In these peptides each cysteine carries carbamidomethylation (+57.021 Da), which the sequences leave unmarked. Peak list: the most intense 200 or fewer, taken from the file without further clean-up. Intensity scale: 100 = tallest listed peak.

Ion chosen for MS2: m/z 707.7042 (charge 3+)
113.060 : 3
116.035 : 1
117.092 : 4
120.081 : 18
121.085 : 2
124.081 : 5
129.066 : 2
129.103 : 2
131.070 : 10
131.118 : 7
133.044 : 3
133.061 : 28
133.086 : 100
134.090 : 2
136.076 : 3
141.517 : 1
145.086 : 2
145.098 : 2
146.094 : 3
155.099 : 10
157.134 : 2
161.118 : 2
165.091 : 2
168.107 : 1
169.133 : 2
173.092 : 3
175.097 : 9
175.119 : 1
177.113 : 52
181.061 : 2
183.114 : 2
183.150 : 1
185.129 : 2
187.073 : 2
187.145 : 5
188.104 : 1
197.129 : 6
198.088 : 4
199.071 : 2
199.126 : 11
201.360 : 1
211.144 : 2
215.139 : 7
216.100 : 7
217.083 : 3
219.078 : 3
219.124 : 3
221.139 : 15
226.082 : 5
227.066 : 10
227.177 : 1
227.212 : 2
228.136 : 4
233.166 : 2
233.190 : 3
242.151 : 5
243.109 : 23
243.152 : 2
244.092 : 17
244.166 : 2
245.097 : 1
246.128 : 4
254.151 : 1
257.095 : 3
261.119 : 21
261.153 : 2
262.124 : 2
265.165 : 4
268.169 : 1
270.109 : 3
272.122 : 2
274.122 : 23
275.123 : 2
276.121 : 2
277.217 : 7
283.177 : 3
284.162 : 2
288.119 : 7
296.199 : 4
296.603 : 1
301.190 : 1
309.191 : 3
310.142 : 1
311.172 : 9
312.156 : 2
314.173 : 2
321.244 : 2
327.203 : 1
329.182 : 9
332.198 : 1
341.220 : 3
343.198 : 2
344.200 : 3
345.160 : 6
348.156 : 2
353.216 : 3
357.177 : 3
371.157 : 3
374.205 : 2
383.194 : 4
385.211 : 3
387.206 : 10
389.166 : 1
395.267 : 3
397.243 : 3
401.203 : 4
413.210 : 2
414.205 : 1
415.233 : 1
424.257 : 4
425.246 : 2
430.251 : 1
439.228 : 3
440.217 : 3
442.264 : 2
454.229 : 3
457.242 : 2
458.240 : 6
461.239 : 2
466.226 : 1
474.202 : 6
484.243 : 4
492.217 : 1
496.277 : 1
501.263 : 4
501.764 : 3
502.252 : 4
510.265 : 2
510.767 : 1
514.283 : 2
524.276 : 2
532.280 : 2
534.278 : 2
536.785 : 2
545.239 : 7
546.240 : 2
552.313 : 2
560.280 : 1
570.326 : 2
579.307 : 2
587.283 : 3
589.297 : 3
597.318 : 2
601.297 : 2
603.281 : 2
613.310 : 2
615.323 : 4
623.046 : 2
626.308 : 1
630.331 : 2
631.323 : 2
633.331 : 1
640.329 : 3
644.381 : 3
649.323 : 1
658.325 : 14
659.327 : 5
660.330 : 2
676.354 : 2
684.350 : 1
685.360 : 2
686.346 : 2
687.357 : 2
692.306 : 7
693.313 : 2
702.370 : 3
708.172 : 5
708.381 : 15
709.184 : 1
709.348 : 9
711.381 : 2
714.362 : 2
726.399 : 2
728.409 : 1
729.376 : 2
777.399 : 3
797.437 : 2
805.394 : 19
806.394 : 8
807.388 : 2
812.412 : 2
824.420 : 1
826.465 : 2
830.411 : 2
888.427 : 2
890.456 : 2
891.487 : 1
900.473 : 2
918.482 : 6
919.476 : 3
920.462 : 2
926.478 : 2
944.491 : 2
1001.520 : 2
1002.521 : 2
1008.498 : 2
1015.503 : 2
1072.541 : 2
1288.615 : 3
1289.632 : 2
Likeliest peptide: ICLAEAFLTADTILNTLQN
Confidence in the match: confident
Not ruled out: none in contention
Monoisotopic mass: 2120.0824 Da | Cleavages seen: 12 of 18 | From protein: Adenylosuccinate lyase (ADSL, P30566) | Residues: 339-357 | Organism: Homo sapiens | Measured neutral mass: 2120.091 Da | Termini: one end was not made by the enzyme | Order not fixed by the main ion series: I1-C2, T9-I13, N15-T16
Annotation:
y1 +N 133.061
y2 +Q 261.119
y3 +L 374.205
y5 +NT 589.297
y6 +L 702.370
b2 +IC 274.122
b3 +L 387.206
b4 +A 458.240
b5 +E 587.283
b6 +A 658.325
b7 +F 805.394
b8 +L 918.482
y1-17 116.035
y2-18 243.109
y2-17 244.092
y3-17 357.177
y4-18 457.242
y6-17 685.360
b8-18 900.473
b9-18 1001.520
b10-18 1072.541
b12-18 1288.615
a2 246.128
a4 430.251
a6 630.331
a7 777.399
int(TAD-18) 270.109
int(AEA) 272.122
int(TAD) 288.119
int(LNT-18) 311.172
int(LAE) 314.173
int(LNT) 329.182
int(AFL) 332.198
int(ILN) 341.220
int(TLQ) 343.198
int(CLA) 345.160
int(EAF) 348.156
int(LAEA) 385.211
int(TADT) 389.166
int(LTAD) 401.203
int(TILN) 442.264
int(EAFL) 461.239
int(CLAE) 474.202
imm(F) 120.081
imm(C(cam)) 133.044
imm(F) 13C 121.085
y2-17 13C 245.097
y2 13C 262.124
b2 13C 275.123
b6 13C 659.327
b6 13C2 660.330
b7 13C 806.394
b9-18 13C 1002.521

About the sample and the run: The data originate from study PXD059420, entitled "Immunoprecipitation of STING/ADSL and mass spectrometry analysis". Organism of origin: Homo sapiens. The proteins had been digested by trypsin. Acquired on LTQ Orbitrap Elite with HCD.